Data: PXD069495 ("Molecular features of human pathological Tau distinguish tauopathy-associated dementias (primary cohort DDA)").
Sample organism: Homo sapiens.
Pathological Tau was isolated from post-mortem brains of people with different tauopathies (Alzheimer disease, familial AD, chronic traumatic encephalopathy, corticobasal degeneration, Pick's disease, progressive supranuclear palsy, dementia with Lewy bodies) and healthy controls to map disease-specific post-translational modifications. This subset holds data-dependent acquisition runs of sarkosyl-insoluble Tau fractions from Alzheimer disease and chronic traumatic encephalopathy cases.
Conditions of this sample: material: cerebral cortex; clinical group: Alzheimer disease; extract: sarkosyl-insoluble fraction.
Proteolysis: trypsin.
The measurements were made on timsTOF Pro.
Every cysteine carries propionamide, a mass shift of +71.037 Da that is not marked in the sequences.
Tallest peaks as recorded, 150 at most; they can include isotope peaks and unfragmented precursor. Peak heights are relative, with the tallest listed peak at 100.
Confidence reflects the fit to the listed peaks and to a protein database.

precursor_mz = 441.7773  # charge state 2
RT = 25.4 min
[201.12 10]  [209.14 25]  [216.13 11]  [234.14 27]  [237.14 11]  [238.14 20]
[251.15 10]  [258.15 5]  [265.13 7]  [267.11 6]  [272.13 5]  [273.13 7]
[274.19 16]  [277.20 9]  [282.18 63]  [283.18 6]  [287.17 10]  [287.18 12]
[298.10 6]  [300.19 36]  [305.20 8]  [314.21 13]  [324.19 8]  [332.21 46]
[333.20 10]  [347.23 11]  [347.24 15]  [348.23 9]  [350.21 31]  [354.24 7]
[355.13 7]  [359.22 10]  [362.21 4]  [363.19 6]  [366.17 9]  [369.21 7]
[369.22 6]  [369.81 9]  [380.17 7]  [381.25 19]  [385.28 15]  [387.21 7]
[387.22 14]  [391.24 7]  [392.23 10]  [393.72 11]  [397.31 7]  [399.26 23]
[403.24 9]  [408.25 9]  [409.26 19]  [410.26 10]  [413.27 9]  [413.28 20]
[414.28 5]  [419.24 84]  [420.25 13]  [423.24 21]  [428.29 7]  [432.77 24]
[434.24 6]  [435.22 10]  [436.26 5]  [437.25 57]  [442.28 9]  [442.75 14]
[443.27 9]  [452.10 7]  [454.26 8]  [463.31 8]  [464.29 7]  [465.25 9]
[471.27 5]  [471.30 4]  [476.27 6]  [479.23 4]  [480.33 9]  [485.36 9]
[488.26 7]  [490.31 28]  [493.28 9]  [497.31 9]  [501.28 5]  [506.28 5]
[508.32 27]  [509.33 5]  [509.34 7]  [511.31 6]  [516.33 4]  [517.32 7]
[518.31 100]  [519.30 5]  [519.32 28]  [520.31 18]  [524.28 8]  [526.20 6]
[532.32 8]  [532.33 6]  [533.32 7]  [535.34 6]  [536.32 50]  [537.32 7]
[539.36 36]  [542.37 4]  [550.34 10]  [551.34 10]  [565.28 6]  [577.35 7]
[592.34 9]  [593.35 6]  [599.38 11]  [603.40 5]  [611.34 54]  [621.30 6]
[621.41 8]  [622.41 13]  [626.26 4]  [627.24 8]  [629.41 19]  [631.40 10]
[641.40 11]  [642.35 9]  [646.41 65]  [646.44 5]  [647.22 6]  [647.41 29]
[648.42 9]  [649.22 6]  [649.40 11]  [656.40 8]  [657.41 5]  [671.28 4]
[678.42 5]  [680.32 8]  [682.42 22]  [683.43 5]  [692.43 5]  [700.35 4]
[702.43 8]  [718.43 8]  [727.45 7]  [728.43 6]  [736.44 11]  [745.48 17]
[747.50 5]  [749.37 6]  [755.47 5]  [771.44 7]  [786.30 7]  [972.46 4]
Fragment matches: 234.14 = y2 +SK, 347.23 = y3 +L, 646.41 = y6 +LSV, 745.48 = y7 +V, 237.14 = b2 +HV, 350.21 = b3 +L, 437.25 = b4 +S, 536.32 = b5 +V, 649.40 = b6 +L, 736.44 = b7 +S, 216.13 = y2-H2O, 428.29 = y4-H2O, 332.21 = b3-H2O, 419.24 = b4-H2O, 518.31 = b5-H2O, 631.40 = b6-H2O, 718.43 = b7-H2O, 209.14 = a2, 508.32 = a5, 621.41 = a6, 432.77 = precursor-H2O++, 282.18 = internal VLS-H2O, 300.19 = internal VLS, 387.22 = internal SVLS, 399.26 = internal VLSV, 420.25 = b4-H2O 13C, 519.32 = b5-H2O 13C, 537.32 = b5 13C, 647.41 = y6 13C, 648.42 = y6 13C2
Putative IDs:
* HVLSVLSK - 99%
Mods: none
Molecular formula: C40H71N11O11
Mass error: +7.5 ppm
Intensity explained: 44%
Species: Homo sapiens
Neutral mass: 881.540 Da
Stretches of unproven order: none